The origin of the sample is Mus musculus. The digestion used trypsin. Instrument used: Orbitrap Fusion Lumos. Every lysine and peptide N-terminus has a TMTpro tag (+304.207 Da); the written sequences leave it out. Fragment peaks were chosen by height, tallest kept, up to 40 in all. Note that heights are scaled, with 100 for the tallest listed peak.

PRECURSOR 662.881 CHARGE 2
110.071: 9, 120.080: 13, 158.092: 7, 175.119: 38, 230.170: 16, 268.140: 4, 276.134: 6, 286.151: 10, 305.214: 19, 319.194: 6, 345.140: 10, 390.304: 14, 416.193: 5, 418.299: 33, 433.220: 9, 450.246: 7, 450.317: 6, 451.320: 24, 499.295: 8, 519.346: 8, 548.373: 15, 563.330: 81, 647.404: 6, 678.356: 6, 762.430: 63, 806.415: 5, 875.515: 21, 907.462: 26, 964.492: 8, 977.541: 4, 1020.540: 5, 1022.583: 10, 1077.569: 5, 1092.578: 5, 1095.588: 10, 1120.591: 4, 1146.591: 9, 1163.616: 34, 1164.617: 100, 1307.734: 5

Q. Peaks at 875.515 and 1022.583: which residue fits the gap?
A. The observed gap, 147.068, agrees with the residue mass of phenylalanine (F), 147.068.

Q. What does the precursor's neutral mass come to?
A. Result 1323.747 Da; calc: (m/z − 1.00728) × 2.

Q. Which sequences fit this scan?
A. ITQDIFQR (0.99)

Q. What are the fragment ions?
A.
563.330: y4
762.430: b4
175.119: y1
418.299: b1
907.462: y7
875.515: b5
305.214: whole tag
390.304: a1
120.080: immonium F
345.140: internal TQD
286.151: y2-NH3
1022.583: b6
433.220: y3-NH3
519.346: b2
450.246: y3
158.092: y1-NH3
276.134: internal FQ
647.404: b3
678.356: y5
806.415: y6

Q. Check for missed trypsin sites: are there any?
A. Missed sites: 0.